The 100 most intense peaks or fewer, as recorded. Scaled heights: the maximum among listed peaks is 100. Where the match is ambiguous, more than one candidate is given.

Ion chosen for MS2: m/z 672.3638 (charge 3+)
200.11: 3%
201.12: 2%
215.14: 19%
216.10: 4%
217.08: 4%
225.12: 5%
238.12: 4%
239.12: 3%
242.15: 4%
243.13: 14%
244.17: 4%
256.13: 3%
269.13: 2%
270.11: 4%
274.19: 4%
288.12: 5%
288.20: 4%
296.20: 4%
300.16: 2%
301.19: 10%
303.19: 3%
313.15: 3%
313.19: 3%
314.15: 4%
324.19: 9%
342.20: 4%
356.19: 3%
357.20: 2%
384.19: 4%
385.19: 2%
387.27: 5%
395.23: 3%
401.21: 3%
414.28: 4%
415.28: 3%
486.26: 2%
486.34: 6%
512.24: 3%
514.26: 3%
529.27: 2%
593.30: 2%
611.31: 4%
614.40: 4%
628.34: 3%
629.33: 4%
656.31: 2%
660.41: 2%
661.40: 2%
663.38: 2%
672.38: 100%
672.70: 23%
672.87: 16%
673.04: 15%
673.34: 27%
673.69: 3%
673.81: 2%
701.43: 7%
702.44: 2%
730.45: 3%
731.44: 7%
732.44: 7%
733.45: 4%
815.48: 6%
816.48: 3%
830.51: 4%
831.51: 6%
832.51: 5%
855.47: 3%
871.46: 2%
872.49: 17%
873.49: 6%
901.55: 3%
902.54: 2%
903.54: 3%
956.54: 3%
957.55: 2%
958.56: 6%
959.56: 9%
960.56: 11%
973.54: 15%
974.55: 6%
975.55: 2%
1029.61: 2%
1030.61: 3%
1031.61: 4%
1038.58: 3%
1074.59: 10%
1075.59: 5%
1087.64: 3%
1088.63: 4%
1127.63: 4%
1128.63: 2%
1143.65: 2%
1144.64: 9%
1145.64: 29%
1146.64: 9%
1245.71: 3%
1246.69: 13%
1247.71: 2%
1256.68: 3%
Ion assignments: 274.19 = y2, 387.27 = y3, 486.34 = y4, 614.40 = y5, 701.43 = y6, 815.48 = y7, 872.49 = y8, 973.54 = y9, 1074.59 = y10, 1145.64 = y11, 243.13 = b2, 342.20 = b3, 855.47 = y8-NH3, 1127.63 = y11-H2O, 1256.68 = y12-NH3, 628.34 = y12-H2O(2+), 225.12 = b2-H2O, 324.19 = b3-H2O, 395.23 = b4-H2O, 611.31 = b6-H2O, 215.14 = a2, 216.10 = internal SQ, 217.08 = internal SE, 242.15 = internal IQ, 270.11 = internal ASE-H2O, 288.12 = internal ASE, 816.48 = y7 13C, 873.49 = y8 13C, 974.55 = y9 13C, 975.55 = y9 13C2, 1075.59 = y10 13C, 1128.63 = y11-H2O 13C, 1146.64 = y11 13C
Peptide call: ELVASEIQATTGNSQVLVR
Estimated confidence: 0.99
Lower-ranked matches: none
PTMs: none
Formula: C85H147N25O31
Mass error: +0.0 ppm
Bond coverage: 12 of 18
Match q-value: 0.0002

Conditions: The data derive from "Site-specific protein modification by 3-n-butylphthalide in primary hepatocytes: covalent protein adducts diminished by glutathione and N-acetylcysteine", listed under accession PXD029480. Species: Rattus norvegicus. Digestion protease: trypsin. Spectrometer: Q Exactive HF-X.